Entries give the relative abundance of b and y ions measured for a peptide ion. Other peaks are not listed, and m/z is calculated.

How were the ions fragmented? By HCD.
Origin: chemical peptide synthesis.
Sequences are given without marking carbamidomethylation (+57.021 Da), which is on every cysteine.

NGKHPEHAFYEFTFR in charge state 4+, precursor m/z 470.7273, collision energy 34
172.0717	21	b2
175.1190	354	y1
212.1212	21	y3 2+
219.1164	43	b4 2+
285.6554	21	y4 2+
300.1666	21	b3
322.1874	408	y2
332.1641	43	b6 2+
400.6935	226	b7 2+
423.2350	999	y3
436.2121	612	b8 2+
509.7463	580	b9 2+
569.2634	21	b14 3+
570.3035	902	y4
591.2780	129	b10 2+
655.7993	97	b11 2+
663.3209	75	b6
699.3461	344	y5
800.3798	43	b7
862.4094	107	y6
871.4169	75	b8
1009.4778	21	y7
1018.4854	21	b9
1080.5149	11	y8

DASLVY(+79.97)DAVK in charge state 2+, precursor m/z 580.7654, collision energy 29
147.1128	70	y1
187.0713	240	b2
246.1812	30	y2
274.1034	230	b3
317.2183	60	y3
387.1874	60	b4
387.6753	70	y6 2+
432.2453	50	y4
444.2173	120	y7 2+
486.2558	10	b5
487.7334	40	y8 2+
675.2750	549	y5
774.3433	999	y6
887.4274	360	y7
974.4594	350	y8

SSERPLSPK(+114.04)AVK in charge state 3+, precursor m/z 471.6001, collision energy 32
147.1128	330	y1
175.0713	240	b2
230.6112	50	b4 2+
246.1812	170	y2
279.1375	220	b5 2+
317.2183	190	y3
328.7081	559	y5 2+
335.6796	90	b6 2+
372.2242	60	y6 2+
379.1956	100	b7 2+
460.2150	290	b4
477.2926	30	y8 2+
555.3431	260	y9 2+
557.2678	40	b5
559.3562	250	y4
619.8644	869	y10 2+
656.4090	999	y5
663.3804	999	y11 2+
670.3519	559	b6
743.4410	230	y6
757.3839	470	b7
856.5251	20	y7
953.5778	100	y8

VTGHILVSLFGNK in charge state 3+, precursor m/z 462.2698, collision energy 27
147.1128	80	y1
201.1234	190	b2
233.1264	90	y4 2+
254.6475	30	b5 2+
261.1557	110	y2
289.6685	80	y5 2+
311.1896	70	b6 2+
318.1772	370	y3
333.1845	40	y6 2+
395.2037	110	b4
404.2398	20	b8 2+
465.2456	999	y4
508.2878	280	b5
564.3322	250	y10 2+
578.3297	340	y5
592.8430	260	y11 2+
621.3719	639	b6
643.3668	819	y12 2+
665.3617	879	y6
720.4403	180	b7
764.4301	370	y7
807.4723	190	b8
877.5142	340	y8
920.5564	30	b9
990.5983	180	y9

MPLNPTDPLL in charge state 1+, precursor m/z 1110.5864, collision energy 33
229.1005	150	b2
245.1860	90	y2
342.1846	519	b3
342.2387	709	y3
456.2275	999	b4
457.2657	220	y4
553.2803	70	b5
558.3134	10	y5
654.3279	90	b6
655.3661	559	y6
769.3549	579	b7
866.4077	10	b8

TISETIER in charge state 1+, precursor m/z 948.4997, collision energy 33
175.1190	999	y1
215.1390	240	b2
302.1711	80	b3
304.1616	80	y2
417.2456	80	y3
431.2137	110	b4
518.2933	460	y4
532.2613	180	b5
647.3359	80	y5
734.3679	70	y6

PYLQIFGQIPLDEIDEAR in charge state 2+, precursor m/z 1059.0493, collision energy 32
175.1190	80	y1
246.1561	150	y2
261.1234	649	b2
374.2074	420	b3
375.1987	290	y3
490.2256	60	y4
502.2660	759	b4
603.3097	80	y5
615.3501	290	b5
732.3522	300	y6
762.4185	70	b6
819.4399	30	b7
847.3792	50	y7
947.4985	110	b8
960.4633	30	y8
1057.5160	999	y9
1060.5826	60	b9
1170.6001	220	y10
1298.6587	70	y11
1355.6802	450	y12
1502.7485	519	y13
1615.8326	160	y14
1743.8912	50	y15
1856.9752	20	y16

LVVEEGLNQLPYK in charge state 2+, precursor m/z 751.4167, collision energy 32
147.1128	200	y1
213.1598	999	b2
310.1761	150	y2
312.2282	160	b3
407.2289	999	y3
441.2708	70	b4
520.3130	250	y4
531.2849	20	y9 2+
627.3348	70	b6
648.3715	80	y5
740.4189	20	b7
762.4145	240	y6
875.4985	100	y7
932.5200	380	y8
982.5204	60	b9
1061.5626	360	y9
1190.6052	360	y10
1289.6736	360	y11

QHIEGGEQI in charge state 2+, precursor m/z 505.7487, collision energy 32
132.1019	749	y1
260.1605	140	y2
266.1248	519	b2
376.1721	240	b7 2+
379.2088	579	b3
508.2514	340	b4
565.2729	200	b5
622.2944	799	b6
751.3369	999	b7
879.3955	340	b8

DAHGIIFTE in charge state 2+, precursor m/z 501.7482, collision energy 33
148.0604	939	y1
187.0713	10	b2
249.1081	869	y2
324.1302	270	b3
381.1517	799	b4
396.1765	40	y3
428.2216	30	b8 2+
494.2358	999	b5
607.3198	779	b6
754.3882	250	b7
855.4359	30	b8